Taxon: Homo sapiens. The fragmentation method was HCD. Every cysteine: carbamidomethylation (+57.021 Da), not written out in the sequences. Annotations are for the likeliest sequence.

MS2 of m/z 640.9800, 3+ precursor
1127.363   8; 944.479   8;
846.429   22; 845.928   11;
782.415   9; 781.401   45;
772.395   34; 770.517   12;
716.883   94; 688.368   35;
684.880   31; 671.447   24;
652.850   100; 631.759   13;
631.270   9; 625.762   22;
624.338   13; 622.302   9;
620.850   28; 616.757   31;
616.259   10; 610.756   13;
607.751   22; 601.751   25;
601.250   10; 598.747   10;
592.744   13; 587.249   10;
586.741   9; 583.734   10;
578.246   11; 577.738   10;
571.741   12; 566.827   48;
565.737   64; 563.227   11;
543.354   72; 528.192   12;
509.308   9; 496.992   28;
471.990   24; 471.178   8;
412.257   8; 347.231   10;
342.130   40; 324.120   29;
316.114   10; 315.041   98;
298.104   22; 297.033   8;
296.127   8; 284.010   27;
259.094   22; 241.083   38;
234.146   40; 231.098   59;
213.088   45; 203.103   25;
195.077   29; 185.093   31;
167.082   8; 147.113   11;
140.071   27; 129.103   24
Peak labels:
| m/z | ion |
|---|---|
| 147.113 | y1 |
| 234.146 | y2 |
| 347.231 | y3 |
| 543.354 | y5 |
| 671.447 | y6 |
| 770.517 | y7 |
| 566.827 | y10^2+ |
| 624.338 | y11^2+ |
| 652.850 | y12^2+ |
| 688.368 | y13^2+ |
| 716.883 | y14^2+ |
| 781.401 | y15^2+ |
| 845.928 | y16^2+ |
| 231.098 | b2 |
| 129.103 | y1-H2O |
| 620.850 | y12-CH4SO^2+ |
| 684.880 | y14-CH4SO^2+ |
| 772.395 | y15-H2O^2+ |
| 213.088 | b2-H2O |
| 342.130 | b3-H2O |
| 471.178 | b4-H2O |
| 528.192 | b5-H2O |
| 203.103 | a2 |
| 241.083 | internal-EE-H2O |
| 259.094 | internal-EE |
| 298.104 | internal-EEG-H2O |
| 316.114 | internal-EEG |
| 846.429 | y16^2+ iso1 |
Possible identities:
1. ETEEGAGDM[Oxidation]SQVKPVLSK: 99%
PTMs: oxidation on M9; Chemical formula: C79H133N21O32S; Share of listed intensity explained: 58%; Bonds covered: 13 of 17; Taxon: Homo sapiens; Measured neutral mass: 1919.918 Da